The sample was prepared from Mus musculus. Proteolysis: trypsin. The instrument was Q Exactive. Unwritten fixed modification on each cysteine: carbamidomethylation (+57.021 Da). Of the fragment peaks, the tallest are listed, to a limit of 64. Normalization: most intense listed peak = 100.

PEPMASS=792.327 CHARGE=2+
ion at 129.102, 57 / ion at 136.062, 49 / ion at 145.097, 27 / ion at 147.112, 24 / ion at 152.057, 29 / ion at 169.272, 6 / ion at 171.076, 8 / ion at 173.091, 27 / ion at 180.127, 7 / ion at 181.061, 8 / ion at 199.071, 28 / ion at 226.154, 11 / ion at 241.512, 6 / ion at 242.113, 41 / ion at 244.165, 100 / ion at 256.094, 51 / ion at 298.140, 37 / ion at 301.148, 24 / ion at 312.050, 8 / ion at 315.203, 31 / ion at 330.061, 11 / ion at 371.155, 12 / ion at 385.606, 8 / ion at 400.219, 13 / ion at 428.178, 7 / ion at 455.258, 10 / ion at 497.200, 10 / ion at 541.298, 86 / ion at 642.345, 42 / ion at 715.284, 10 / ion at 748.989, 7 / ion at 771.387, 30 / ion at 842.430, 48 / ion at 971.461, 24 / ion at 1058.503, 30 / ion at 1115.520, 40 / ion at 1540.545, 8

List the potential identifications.
TAS(ph)EGSEAETPEAPK
Confidence: strong, 95%

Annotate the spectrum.
y1-H2O 129.10
a2 145.10
y1 147.11
b2 173.09
y2-H2O 226.15
b3-H3PO4 242.11
y2 244.17
int(PEA) 298.14
y3 315.20
b4-H3PO4 371.16
b5-H3PO4 428.18
y5 541.30
y6 642.35
b8-H3PO4 715.28
y7 771.39
y8 842.43
y9 971.46
y10 1058.50
y11 1115.52

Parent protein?
La-related protein 7 (Larp7, Q05CL8), residues 251 to 265.

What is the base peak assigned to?
m/z 244.165, ion y2, the last 2 residues (PK), charge 1+.